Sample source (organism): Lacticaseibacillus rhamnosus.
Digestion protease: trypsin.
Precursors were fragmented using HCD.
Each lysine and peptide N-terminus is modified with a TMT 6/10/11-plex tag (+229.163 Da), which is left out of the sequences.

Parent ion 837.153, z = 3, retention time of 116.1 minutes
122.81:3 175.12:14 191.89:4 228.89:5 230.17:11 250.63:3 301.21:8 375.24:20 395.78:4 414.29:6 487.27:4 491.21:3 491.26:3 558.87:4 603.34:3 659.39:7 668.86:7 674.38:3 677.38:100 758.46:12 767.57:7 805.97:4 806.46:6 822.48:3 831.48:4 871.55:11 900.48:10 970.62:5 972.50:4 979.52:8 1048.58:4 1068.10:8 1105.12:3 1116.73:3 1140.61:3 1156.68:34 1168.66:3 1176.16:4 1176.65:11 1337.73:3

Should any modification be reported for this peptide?
No modifications to list.

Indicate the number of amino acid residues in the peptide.
Number of residues: 22.

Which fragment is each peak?
175.12 [y1], 230.17 [tag ion], 301.21 [b1], 375.24 [y3], 414.29 [b2], 659.39 [b5], 668.86 [y12-NH3++], 674.38 [y6], 677.38 [y12++], 758.46 [b6], 831.48 [precursor-NH3+++], 871.55 [b7], 900.48 [y8], 970.62 [b8], 1048.58 [y20++], 1068.10 [b19++], 1105.12 [y21++], 1156.68 [b10]

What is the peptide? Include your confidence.
ALGSTVIVADPVTRPELADTVR
Reliability: highly likely
Alternative assignments: none in contention

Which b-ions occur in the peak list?
b1, b2, b5, b6, b7, b8, b10 and b19.

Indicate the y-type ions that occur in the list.
y1, y3, y6, y8, y12, y20 and y21.

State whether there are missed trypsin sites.
Missed sites: 0.